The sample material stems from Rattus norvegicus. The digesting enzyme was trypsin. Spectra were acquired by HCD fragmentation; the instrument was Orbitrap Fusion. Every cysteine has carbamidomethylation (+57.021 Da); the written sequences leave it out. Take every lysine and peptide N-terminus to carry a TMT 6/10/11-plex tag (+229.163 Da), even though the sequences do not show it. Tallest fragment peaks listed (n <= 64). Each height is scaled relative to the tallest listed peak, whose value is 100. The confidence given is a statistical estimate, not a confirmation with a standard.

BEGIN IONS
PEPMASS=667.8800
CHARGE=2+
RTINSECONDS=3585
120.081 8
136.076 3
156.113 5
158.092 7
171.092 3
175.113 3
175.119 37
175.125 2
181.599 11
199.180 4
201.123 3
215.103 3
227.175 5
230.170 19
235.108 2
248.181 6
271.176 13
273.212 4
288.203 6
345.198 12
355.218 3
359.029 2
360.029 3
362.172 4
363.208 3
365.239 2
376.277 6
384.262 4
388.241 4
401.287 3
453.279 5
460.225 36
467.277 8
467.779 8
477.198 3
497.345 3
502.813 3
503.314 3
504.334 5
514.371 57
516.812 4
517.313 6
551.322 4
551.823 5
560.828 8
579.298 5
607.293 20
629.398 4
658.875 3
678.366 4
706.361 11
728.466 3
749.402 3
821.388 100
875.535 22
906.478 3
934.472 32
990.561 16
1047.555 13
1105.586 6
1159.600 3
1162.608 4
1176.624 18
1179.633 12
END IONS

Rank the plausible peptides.
DDFVDLLLR
Chance of being right: 0.99

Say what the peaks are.
175.119 → y1
288.203 → y2
401.287 → y3
514.371 → y4
629.398 → y5
728.466 → y6
875.535 → y7
990.561 → y8
345.198 → b1
460.225 → b2
607.293 → b3
706.361 → b4
821.388 → b5
934.472 → b6
1047.555 → b7
158.092 → y1-17
271.176 → y2-17
384.262 → y3-17
497.345 → y4-17
579.298 → a3
678.366 → a4
906.478 → a6
658.875 → parent-18^2
199.180 → int(LL-28)
215.103 → int(VD)
227.175 → int(LL)
362.172 → int(DFV)
477.198 → int(DFVD)
120.081 → imm. F
230.170 → intact tag

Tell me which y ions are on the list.
y1, y2, y3, y4, y5, y6, y7 and y8.

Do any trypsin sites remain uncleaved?
There are none.